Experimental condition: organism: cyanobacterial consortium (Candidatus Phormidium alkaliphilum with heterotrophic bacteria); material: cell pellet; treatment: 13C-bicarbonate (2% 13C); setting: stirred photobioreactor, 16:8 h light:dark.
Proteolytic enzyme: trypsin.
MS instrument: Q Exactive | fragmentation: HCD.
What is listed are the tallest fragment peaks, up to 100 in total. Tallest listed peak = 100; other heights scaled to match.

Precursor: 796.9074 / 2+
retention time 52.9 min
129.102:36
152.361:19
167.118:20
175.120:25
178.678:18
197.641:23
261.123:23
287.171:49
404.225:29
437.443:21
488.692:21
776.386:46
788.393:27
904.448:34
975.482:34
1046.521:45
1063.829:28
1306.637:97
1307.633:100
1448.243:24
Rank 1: unidentified
Observed mass: 1591.800 Da